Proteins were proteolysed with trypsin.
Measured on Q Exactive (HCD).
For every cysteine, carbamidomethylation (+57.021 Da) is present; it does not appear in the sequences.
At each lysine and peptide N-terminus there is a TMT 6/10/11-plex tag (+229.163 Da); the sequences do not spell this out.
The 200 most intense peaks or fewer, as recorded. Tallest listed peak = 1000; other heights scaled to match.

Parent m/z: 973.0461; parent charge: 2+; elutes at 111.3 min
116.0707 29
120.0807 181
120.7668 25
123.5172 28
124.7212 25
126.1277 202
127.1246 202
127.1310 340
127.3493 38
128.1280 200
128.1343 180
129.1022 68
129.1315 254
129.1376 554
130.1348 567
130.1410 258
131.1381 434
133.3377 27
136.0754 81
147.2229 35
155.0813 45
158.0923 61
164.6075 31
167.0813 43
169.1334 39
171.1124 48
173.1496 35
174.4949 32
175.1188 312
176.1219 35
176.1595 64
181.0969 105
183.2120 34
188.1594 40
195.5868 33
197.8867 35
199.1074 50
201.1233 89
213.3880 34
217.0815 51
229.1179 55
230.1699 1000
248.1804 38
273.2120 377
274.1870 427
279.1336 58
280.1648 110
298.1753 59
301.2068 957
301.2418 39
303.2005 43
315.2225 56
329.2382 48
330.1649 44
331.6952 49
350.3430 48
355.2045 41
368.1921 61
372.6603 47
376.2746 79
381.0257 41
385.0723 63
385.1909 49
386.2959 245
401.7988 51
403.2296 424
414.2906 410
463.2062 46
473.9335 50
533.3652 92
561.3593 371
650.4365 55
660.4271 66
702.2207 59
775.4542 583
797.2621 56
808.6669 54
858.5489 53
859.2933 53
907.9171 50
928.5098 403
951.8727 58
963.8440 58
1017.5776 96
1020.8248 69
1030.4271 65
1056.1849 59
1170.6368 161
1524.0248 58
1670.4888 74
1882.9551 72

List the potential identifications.
1) AVFLDLEPTVIDEVR (very strong, 99%)

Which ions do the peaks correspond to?
- Imm-F, 120.0807
- reporter ion, 126.1277
- reporter ion, 127.1246
- reporter ion, 127.1310
- reporter ion, 128.1280
- reporter ion, 128.1343
- reporter ion, 129.1315
- reporter ion, 129.1376
- reporter ion, 130.1348
- reporter ion, 130.1410
- reporter ion, 131.1381
- y1-NH3, 158.0923
- int(PT-CO), 171.1124
- y1, 175.1188
- y1 isotope, 176.1219
- int(PT-H2O), 181.0969
- int(PT), 199.1074
- int(TV), 201.1233
- int(LD), 229.1179
- cleaved tag, 230.1699
- a1, 273.2120
- y2, 274.1870
- int(PTV-H2O), 280.1648
- int(PTV), 298.1753
- b1, 301.2068
- y3, 403.2296
- b4, 660.4271
- b5, 775.4542
- y8, 928.5098
- b7, 1017.5776
- y10, 1170.6368

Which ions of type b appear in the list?
b1, b4, b5 and b7.